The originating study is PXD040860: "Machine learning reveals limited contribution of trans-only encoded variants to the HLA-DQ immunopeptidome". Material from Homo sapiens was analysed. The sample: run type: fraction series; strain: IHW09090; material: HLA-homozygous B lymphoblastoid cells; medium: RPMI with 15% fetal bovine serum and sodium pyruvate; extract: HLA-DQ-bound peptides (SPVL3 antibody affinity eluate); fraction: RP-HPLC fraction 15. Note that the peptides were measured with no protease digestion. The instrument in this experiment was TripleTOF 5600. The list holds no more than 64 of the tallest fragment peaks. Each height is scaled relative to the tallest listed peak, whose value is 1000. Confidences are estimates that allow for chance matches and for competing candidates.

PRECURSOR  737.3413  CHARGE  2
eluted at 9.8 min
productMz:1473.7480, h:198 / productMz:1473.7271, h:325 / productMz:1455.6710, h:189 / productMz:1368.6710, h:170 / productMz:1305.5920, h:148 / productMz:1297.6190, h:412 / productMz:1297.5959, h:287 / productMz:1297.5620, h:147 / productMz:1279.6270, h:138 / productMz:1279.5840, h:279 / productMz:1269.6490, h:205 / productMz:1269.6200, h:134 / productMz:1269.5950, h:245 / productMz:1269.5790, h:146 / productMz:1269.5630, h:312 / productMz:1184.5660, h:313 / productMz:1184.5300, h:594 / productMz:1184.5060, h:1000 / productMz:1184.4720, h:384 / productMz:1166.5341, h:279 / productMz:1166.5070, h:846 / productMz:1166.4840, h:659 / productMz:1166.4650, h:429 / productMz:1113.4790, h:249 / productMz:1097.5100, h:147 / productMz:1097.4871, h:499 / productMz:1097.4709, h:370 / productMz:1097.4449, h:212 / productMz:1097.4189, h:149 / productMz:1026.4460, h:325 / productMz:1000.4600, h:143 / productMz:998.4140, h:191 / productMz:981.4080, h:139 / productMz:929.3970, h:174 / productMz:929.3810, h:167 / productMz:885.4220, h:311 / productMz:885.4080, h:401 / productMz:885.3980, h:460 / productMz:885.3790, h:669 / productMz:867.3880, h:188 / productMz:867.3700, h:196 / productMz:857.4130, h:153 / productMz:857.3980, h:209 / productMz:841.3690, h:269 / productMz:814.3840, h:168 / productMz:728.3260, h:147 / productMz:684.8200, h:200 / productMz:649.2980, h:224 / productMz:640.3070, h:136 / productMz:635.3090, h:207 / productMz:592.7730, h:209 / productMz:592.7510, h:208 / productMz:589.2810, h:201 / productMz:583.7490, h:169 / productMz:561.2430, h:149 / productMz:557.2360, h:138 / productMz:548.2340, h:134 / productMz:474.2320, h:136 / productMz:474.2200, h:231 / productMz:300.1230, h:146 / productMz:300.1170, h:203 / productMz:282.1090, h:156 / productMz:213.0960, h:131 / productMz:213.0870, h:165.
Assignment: APAEDRSGTPDSIAS (99%)
Elemental formula: C59H96N18O26 | Share of listed intensity explained: 36% | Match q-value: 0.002 | Source protein: Protein TFG (TFG, Q92734) | Protein positions: 198-212 | Observed mass: 1472.668 Da | Order taken from the database: A1-P2, A3-R6, S7-T9, P10-D11
Annotated peaks: y6+ 589.2810, y13+ 1305.5920, b6+ 640.3070, b9+ +SGT 885.4080, b11+ +PD 1097.4871, b12+ +S 1184.5060, b12++ 592.7730, b13+ +I 1297.5959, b13++ 649.2980, b14+ +A 1368.6710, b14++ 684.8200, y5-H2O+ 474.2200, b9-H2O+ 867.3880, b12-H2O+ 1166.5070, b12-H2O++ 583.7490, b13-H2O+ 1279.5840, a9+ 857.4130, a13+ 1269.5950, prec-H2O++ 728.3260, PDS-H2O internal 282.1090, PDS internal 300.1170